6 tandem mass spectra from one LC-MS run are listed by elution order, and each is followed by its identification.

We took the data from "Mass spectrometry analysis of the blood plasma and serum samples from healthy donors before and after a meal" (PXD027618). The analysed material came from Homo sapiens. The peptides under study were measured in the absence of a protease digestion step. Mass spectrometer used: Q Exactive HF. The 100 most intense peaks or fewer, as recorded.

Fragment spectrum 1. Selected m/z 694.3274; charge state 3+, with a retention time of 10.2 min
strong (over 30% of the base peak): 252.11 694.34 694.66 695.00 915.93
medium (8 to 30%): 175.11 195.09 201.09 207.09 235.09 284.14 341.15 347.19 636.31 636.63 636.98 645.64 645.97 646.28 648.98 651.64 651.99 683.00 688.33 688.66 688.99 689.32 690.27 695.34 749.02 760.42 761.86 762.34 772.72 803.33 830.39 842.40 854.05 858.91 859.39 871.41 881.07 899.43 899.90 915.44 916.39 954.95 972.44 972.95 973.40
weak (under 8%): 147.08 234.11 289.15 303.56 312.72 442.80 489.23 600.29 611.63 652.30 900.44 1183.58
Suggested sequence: HNLGHGHKHERDQGHGHQ, fairly high
Mods: none; Observed mass: 2079.960 Da; Residues whose order the peaks leave open: H1-N2, G6-H15
Peak identities: y1+ = 147.08; b2-H2O+ = 234.11; b2-NH3+ = 235.09; b2+ = 252.11; y2+ = 284.14; y3+ = 341.15; b3-H2O+ = 347.19; y6-NH3+ = 646.28; precursor-H2O+++ = 688.33; precursor-H2O+++ M+1 = 688.66; precursor-H2O+++ M+2 = 688.99; precursor-H2O+++ M+3 = 689.32; precursor+++ = 694.34; precursor+++ M+1 = 694.66; precursor+++ M+2 = 695.00; precursor+++ M+3 = 695.34; y13++ = 761.86; y14++ = 830.39; y15++ = 858.91; y15++ M+1 = 859.39; b16++ = 899.43; y16++ = 915.44; y16++ M+1 = 915.93

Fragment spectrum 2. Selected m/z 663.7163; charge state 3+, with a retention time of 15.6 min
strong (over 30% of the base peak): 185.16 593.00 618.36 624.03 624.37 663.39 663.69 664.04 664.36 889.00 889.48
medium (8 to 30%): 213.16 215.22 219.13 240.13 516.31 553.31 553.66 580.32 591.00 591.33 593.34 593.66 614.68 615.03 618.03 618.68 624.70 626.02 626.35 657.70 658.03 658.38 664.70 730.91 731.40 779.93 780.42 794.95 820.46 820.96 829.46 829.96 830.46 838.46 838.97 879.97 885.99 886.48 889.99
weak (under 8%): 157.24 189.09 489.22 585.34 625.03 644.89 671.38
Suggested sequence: LVTSKGDKELRTGKEKVT, fairly high
Mods: none; Observed mass: 1988.127 Da; Residues whose order the peaks leave open: G6-D7, L10-K16, V17-T18
Peak identities: a2+ = 185.16; internal TS = 189.09; b2+ = 213.16; y2+ = 219.13; y9++ = 516.31; y16+++ = 593.00; y16+++ M+1 = 593.34; y17+++ = 626.02; y17+++ M+1 = 626.35; y11++ = 644.89; precursor-H2O+++ = 657.70; precursor-H2O+++ M+1 = 658.03; y13++ = 730.91; y13++ M+1 = 731.40; y14++ = 794.95; b8+ = 829.46; b8+ M+1 = 830.46; y15++ = 838.46; y15++ M+1 = 838.97; y16-H2O++ = 879.97; b16++ = 885.99; y16++ = 889.00

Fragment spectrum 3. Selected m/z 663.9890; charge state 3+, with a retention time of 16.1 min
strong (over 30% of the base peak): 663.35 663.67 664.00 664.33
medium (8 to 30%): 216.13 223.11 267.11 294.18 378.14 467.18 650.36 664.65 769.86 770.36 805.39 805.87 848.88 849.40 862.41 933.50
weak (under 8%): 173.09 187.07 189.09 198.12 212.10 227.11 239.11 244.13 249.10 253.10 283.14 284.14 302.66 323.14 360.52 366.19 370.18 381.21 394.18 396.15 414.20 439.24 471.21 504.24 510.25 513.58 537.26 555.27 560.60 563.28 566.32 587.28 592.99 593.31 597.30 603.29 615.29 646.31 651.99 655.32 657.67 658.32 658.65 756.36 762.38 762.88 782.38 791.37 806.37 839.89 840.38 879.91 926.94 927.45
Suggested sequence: HEEAPGHRPTTNPNASKF, fairly high
Mods: none; Observed mass: 1988.945 Da; Residues whose order the peaks leave open: P5-P13, K17-F18
Peak identities: internal SK-H2O = 198.12; internal NP = 212.10; internal SK = 216.13; a2+ = 239.11; b2-H2O+ = 249.10; b2+ = 267.11; internal PNA = 283.14; y2+ = 294.18; b3-H2O+ = 378.14; y3+ = 381.21; b3+ = 396.15; internal PTTN = 414.20; b4+ = 467.18; y5+ = 566.32; y6-NH3+ = 646.31; b12-H2O++ = 655.32; precursor-NH3+++ = 658.32; precursor-NH3+++ M+1 = 658.65; y14++ = 762.38; y14++ M+1 = 762.88; b14++ = 769.86; b14++ M+1 = 770.36; b15++ = 805.39; b16-H2O++ = 839.89; b16-H2O++ M+1 = 840.38; b16++ = 848.88; y16++ = 862.41; y17++ = 926.94; y17++ M+1 = 927.45

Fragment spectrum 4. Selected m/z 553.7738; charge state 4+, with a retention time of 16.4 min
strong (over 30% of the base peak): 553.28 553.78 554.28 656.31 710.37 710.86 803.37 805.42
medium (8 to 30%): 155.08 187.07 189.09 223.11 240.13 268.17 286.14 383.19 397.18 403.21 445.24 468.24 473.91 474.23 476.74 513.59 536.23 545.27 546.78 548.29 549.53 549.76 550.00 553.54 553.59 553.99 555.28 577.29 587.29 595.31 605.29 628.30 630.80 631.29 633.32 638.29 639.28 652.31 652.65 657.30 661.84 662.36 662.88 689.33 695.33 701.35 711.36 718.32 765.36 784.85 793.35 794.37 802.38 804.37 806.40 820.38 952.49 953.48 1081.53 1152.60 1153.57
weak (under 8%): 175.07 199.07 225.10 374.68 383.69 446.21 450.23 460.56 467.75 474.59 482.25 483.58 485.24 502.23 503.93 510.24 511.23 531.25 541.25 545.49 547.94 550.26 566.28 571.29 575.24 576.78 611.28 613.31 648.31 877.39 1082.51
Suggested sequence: KESSSHHPGIAEFPSRGKSSS, high
Mods: none; Observed mass: 2211.066 Da; Residues whose order the peaks leave open: S3-H6, R16-S21
Peak identities: internal PG = 155.08; y2-H2O+ = 175.07; b2-H2O+ = 240.13; internal PGI = 268.17; b7++ = 397.18; y8++ = 403.21; y9-H2O++ = 467.75; y9-NH3++ = 468.24; y14+++ = 473.91; b9++ = 474.23; y9++ = 476.74; b14+++ = 502.23; b15+++ = 531.25; y10++ = 541.25; precursor-NH3++++ = 549.53; precursor++++ = 553.78; b11++ = 566.28; y11++ = 576.78; a6+ = 628.30; b12++ = 630.80; b12++ M+1 = 631.29; y12++ = 633.32; b6-H2O+ = 638.29; b6-NH3+ = 639.28; y19+++ = 652.31; y19+++ M+1 = 652.65; b6+ = 656.31; y13++ = 661.84; y20+++ = 695.33; y14-H2O++ = 701.35; y14++ = 710.37; y14++ M+1 = 710.86; y14++ M+2 = 711.36; a7+ = 765.36; b7+ = 793.35; b7+ M+1 = 794.37; y8+ = 805.42; y9+ = 952.49; y10+ = 1081.53; y11+ = 1152.60

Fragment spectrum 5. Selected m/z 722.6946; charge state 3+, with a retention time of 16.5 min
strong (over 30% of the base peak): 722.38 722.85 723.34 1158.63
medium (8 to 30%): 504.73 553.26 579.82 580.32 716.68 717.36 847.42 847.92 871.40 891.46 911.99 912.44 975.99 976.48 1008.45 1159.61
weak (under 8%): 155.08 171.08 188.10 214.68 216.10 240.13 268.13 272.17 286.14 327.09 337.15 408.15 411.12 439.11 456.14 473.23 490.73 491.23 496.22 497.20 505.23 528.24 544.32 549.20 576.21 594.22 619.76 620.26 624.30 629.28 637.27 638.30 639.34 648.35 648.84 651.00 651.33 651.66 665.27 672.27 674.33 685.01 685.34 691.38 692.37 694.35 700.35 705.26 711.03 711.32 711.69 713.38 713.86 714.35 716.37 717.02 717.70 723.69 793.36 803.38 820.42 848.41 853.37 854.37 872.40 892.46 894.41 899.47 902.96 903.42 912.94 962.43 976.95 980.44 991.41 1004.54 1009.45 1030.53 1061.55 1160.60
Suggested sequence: NTKESSSHHPGIAEFPSRGK, high
Mods: none; Observed mass: 2165.062 Da; Residues whose order the peaks leave open: N1-T2, K3-E4, S5-H8, P16-K20
Peak identities: internal PG = 155.08; a2+ = 188.10; b2+ = 216.10; b4+ = 473.23; b9-NH3++ = 496.22; b9++ = 504.73; b9++ M+1 = 505.23; y5+ = 544.32; b10++ = 553.26; y11++ = 579.82; y11++ M+1 = 580.32; b6-H2O+ = 629.28; b12++ = 638.30; y12-H2O++ = 639.34; y12++ = 648.35; y18+++ = 651.00; y18+++ M+1 = 651.33; y18+++ M+2 = 651.66; y6-NH3+ = 674.33; y6+ = 691.38; y6+ M+1 = 692.37; precursor-H2O+++ = 716.68; precursor-H2O+++ M+1 = 717.02; precursor-H2O+++ M+2 = 717.36; precursor-H2O+++ M+3 = 717.70; y7-NH3+ = 803.38; y7+ = 820.42; y16++ = 847.42; y16++ M+1 = 847.92; b8-H2O+ = 853.37; b8-NH3+ = 854.37; b8+ = 871.40; b8+ M+1 = 872.40; y8+ = 891.46; y8+ M+1 = 892.46; y17-H2O++ = 902.96; y17-NH3++ = 903.42; y18++ = 975.99; y18++ M+1 = 976.48; a9+ = 980.44; b9-NH3+ = 991.41; y9+ = 1004.54; b9+ = 1008.45; b9+ M+1 = 1009.45; y10+ = 1061.55; y11+ = 1158.63

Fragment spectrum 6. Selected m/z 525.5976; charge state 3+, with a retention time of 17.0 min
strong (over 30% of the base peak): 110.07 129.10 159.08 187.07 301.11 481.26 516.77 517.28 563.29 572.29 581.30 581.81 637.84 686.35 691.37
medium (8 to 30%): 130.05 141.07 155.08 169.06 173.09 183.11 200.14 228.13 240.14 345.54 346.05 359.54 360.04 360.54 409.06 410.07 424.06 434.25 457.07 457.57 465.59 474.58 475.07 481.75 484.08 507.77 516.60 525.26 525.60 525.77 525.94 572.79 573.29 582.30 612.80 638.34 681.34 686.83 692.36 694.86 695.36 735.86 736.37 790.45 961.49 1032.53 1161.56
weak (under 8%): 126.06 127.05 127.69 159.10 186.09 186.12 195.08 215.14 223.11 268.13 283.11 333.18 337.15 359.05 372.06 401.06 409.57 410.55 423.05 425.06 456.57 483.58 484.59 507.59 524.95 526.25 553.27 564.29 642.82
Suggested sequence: DANLEAGNVKETRAS, high
Mods: none; Observed mass: 1573.771 Da; Residues whose order the peaks leave open: D1-A2, G7-N8, R13-S15
Peak identities: a2+ = 159.08; b2-H2O+ = 169.06; internal AN = 186.09; b2+ = 187.07; internal NL-CO = 200.14; internal NL = 228.13; b3-H2O+ = 283.11; b3+ = 301.11; y3+ = 333.18; y4+ = 434.25; y9++ = 481.26; y10-H2O++ = 507.77; y10++ = 516.77; y10++ M+1 = 517.28; precursor+++ = 525.60; precursor+++ M+1 = 525.94; y5+ = 563.29; y5+ M+1 = 564.29; y11-H2O++ = 572.29; y11-H2O++ M+1 = 572.79; y11-H2O++ M+2 = 573.29; y11++ = 581.30; y11++ M+1 = 581.81; y11++ M+2 = 582.30; b12-H2O++ = 612.80; y12++ = 637.84; y12++ M+1 = 638.34; y13-NH3++ = 686.35; y6+ = 691.37; y6+ M+1 = 692.36; y13++ = 694.86; y13++ M+1 = 695.36; y7+ = 790.45; y9+ = 961.49; y10+ = 1032.53; y11+ = 1161.56